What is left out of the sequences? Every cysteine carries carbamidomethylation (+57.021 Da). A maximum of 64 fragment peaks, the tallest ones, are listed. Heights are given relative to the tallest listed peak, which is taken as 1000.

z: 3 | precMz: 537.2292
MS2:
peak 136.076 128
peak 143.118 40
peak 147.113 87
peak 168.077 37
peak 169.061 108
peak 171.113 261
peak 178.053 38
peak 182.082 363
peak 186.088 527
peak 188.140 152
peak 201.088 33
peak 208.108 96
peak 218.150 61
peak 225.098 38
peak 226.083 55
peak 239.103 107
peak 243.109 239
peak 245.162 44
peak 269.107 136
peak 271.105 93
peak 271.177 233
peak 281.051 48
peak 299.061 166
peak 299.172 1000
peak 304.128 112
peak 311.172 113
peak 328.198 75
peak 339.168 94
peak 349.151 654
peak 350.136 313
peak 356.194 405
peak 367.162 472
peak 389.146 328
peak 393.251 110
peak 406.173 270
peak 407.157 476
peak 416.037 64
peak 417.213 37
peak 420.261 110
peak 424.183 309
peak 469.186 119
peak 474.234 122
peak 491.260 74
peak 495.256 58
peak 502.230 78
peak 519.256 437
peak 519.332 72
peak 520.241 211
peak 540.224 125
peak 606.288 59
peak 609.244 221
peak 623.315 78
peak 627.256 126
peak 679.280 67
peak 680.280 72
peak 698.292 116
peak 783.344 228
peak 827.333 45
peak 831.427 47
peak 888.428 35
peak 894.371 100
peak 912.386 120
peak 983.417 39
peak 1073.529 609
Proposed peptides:
1. HMAEASAECQNYAK	99%
Chemical formula: C65H100N20O24S2
Theoretical neutral mass: 1608.6661 Da
Organism: Mus musculus
Measured neutral mass: 1608.666 Da
Order not shown by the fragments: H1-M2, N11-Y12
Identified fragments: [(136.076, "imm Y"), (147.113, "y1+"), (218.150, "y2+"), (269.107, "b2+"), (424.183, "y11+++"), (469.186, "b4+"), (495.256, "y4+"), (540.224, "b5+"), (606.288, "y5-NH3+"), (609.244, "b6-H2O+"), (623.315, "y5+"), (627.256, "b6+"), (680.280, "b7-H2O+"), (698.292, "b7+"), (783.344, "y6+"), (827.333, "b8+"), (894.371, "y7-H2O+"), (912.386, "y7+"), (983.417, "y8+")]

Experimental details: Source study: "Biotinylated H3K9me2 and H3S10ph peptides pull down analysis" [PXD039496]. Organism of origin: Mus musculus. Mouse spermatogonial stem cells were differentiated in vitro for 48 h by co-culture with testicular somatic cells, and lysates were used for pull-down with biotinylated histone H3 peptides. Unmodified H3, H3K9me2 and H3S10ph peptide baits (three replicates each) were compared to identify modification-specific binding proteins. Sample details: strain: EGFP-SSC cell line; material: spermatogonial stem cell lysate; treatment: H3S10ph peptide bait; time: 48 h differentiation co-culture; extract: biotin-streptavidin peptide pull-down, on-bead digest. The peptides result from digestion with trypsin. Acquisition was done on Orbitrap Fusion Lumos. Fragment peaks have been charge-reduced to 1+ wherever their charge could be determined.